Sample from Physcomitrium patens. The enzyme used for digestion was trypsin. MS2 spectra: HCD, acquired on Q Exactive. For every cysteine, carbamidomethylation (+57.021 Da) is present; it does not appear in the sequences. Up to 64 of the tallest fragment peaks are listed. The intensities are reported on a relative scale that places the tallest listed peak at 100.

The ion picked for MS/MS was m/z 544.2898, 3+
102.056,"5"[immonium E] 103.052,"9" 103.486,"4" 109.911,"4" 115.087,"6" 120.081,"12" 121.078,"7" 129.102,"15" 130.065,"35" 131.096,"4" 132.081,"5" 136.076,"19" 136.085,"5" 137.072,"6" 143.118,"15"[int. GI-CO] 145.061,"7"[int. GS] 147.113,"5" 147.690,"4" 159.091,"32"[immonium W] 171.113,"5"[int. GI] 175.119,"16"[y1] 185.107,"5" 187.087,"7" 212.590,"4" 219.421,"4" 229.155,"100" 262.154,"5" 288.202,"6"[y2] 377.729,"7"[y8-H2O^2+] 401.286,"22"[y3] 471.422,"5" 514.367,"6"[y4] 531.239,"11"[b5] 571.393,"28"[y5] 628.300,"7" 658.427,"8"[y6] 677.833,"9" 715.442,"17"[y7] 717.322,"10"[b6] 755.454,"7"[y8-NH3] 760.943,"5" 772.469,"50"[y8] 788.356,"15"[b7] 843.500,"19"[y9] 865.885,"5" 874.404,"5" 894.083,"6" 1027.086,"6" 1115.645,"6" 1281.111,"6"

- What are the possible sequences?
  * SKDEAWAAGGSGILLR (0.99)